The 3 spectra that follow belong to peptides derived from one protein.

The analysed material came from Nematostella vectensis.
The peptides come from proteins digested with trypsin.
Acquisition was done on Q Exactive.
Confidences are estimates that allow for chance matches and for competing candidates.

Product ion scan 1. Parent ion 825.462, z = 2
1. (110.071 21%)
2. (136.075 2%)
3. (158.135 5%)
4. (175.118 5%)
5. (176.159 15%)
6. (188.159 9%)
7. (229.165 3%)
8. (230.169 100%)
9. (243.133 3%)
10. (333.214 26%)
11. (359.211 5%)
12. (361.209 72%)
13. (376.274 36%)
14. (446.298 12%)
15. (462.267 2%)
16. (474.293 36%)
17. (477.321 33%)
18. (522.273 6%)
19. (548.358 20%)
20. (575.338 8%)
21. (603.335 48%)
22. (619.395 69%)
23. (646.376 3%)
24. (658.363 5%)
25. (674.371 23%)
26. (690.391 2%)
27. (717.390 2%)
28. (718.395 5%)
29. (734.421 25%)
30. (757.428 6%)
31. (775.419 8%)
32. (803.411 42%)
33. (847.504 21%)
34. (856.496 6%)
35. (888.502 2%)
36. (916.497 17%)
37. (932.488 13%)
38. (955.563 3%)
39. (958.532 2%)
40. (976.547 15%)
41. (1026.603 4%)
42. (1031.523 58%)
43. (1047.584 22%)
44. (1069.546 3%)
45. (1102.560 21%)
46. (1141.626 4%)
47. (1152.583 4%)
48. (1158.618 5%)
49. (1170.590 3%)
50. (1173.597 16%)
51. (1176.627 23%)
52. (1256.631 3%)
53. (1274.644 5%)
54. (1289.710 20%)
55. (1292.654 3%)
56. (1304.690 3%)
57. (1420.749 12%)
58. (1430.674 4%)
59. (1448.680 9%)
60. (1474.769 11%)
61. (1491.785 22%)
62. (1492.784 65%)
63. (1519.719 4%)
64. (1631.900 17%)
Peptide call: [TMT6plex]-MIEAELDAATK[TMT6plex], 99%
Annotated peaks:
* 230.169 = cleaved tag
* 361.209 = b1
* 619.395 = y4
* 1031.523 = b7
* 603.335 = b3
* 803.411 = b5
* 474.293 = b2
* 376.274 = y1
* 477.321 = y2
* 333.214 = a1
* 734.421 = y5
* 674.371 = b4
* 1176.627 = y9
* 1047.584 = y8
* 847.504 = y6
* 1102.560 = b8
* 1289.710 = y10
* 548.358 = y3
* 916.497 = b6
* 1173.597 = b9
* 976.547 = y7
* 446.298 = a2
* 575.338 = a3
* 775.419 = a5
* 1274.644 = b10
* 1158.618 = y9-H2O
* 646.376 = a4
* 1256.631 = b10-H2O
* 243.133 = IE internal
* 888.502 = a6
* 717.390 = y5-NH3
* 958.532 = y7-H2O

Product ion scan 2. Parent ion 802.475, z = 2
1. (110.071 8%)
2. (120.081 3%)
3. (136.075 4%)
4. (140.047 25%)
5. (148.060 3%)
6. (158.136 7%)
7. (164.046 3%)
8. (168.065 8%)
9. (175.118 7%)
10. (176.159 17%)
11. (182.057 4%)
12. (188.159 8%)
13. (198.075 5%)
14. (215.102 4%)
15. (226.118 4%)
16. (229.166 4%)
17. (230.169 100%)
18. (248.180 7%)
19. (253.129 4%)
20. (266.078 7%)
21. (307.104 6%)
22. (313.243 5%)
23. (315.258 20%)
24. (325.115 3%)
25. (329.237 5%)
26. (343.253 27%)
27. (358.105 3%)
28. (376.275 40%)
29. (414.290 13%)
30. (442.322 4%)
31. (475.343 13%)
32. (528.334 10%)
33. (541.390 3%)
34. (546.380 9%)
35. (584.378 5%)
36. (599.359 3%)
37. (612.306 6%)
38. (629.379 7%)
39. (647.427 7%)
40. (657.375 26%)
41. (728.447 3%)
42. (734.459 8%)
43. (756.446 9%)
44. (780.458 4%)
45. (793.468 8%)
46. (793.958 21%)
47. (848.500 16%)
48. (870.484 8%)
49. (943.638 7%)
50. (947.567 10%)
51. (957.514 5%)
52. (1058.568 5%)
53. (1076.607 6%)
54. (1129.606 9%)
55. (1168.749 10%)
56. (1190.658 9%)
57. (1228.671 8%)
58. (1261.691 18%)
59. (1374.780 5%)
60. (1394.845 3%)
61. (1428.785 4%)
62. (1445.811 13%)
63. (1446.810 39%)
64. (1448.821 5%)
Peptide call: [TMT6plex]-IANEVNSTAVK[TMT6plex], 99%
Annotated peaks:
* 230.169 = cleaved tag
* 376.275 = y1
* 343.253 = b1
* 657.375 = b4
* 793.958 = precursor-NH3^2
* 315.258 = a1
* 1261.691 = y10
* 848.500 = y6
* 414.290 = b2
* 475.343 = y2
* 947.567 = y7
* 528.334 = b3
* 1129.606 = b9
* 756.446 = b5
* 1190.658 = y9
* 546.380 = y3
* 1228.671 = b10
* 870.484 = b6
* 793.468 = precursor-H2O^2
* 734.459 = y5
* 629.379 = a4
* 647.427 = y4
* 1076.607 = y8
* 1058.568 = b8
* 957.514 = b7
* 728.447 = a5

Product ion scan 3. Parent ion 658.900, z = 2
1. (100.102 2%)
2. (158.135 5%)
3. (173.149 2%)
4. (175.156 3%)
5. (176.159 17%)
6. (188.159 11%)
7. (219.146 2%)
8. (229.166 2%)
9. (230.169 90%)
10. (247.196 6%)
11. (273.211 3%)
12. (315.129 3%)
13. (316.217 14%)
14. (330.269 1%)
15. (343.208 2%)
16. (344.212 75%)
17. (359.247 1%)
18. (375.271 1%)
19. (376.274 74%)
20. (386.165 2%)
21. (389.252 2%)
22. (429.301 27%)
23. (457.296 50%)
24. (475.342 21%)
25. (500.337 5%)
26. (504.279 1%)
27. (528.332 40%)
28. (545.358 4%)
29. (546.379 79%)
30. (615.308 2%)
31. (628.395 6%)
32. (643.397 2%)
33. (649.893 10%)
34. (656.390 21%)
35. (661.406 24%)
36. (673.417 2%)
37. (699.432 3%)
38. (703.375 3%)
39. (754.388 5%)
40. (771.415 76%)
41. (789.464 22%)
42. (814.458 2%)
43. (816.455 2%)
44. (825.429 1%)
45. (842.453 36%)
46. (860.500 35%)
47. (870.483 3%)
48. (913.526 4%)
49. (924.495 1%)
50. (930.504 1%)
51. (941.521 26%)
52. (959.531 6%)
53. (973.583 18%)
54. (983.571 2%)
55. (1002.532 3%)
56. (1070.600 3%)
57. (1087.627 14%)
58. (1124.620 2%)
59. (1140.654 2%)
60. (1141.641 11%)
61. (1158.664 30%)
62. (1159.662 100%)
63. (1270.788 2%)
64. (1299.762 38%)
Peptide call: [TMT6plex]-NLAQDAVK[TMT6plex], 99%
Annotated peaks:
* 230.169 = cleaved tag
* 546.379 = y3
* 771.415 = b5
* 344.212 = b1
* 376.274 = y1
* 457.296 = b2
* 528.332 = b3
* 842.453 = b6
* 860.500 = y6
* 429.301 = a2
* 941.521 = b7
* 661.406 = y4
* 789.464 = y5
* 475.342 = y2
* 656.390 = b4
* 973.583 = y7
* 316.217 = a1
* 649.893 = precursor-H2O^2
* 628.395 = a4
* 754.388 = b5-NH3
* 500.337 = a3
* 913.526 = a7
* 315.129 = AQD internal
* 814.458 = a6
* 643.397 = y4-H2O
* 386.165 = AQDA internal
* 825.429 = b6-NH3
* 359.247 = y1-NH3
* 924.495 = b7-NH3

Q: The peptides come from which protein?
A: Laminin subunit beta-1 (NEMVEDRAFT_v1g187372, A7S9X8).